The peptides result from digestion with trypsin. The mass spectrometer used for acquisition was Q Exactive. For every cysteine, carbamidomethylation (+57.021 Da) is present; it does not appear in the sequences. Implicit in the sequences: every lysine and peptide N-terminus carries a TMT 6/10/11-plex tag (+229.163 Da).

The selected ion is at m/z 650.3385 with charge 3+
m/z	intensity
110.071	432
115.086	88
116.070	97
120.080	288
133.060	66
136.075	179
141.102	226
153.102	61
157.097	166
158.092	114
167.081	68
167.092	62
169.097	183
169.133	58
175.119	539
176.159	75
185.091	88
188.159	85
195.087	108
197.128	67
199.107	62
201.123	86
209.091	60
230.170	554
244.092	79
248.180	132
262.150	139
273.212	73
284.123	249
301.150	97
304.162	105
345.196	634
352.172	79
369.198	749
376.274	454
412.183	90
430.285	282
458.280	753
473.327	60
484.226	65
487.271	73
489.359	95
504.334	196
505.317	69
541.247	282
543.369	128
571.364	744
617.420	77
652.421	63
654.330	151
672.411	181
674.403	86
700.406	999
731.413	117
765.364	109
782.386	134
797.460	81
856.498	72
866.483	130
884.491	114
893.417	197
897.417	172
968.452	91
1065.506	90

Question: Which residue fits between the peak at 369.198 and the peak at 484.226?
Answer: The gap is 115.028, which matches asparagine (N) with deamidation, residue mass 115.027.

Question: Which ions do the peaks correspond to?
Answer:
- 175.119: y1
- 369.198: y3
- 484.226: y4
- 541.247: y5
- 654.330: y6
- 782.386: y7
- 897.417: y8
- 968.452: y9
- 1065.506: y10
- 345.196: b1
- 458.280: b2
- 571.364: b3
- 700.406: b4
- 797.460: b5
- 884.491: b6
- 158.092: y1-NH3
- 352.172: y3-NH3
- 765.364: y7-NH3
- 866.483: b6-H2O
- 430.285: a2
- 543.369: a3
- 672.411: a4
- 856.498: a6
- 141.102: int PA-CO
- 157.097: int PS-CO
- 167.081: int PS-H2O
- 167.092: int GH-CO
- 169.097: int PA
- 185.091: int PS
- 195.087: int GH
- 244.092: int DQ
- 284.123: int PAD
- 412.183: int PADQ
- 110.071: imm. H
- 230.170: intact tag

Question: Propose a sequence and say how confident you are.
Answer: DLLEPSPADQLGN(deam)GHR
Match confidence: 99%

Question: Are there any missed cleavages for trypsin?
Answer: Missed sites: 0.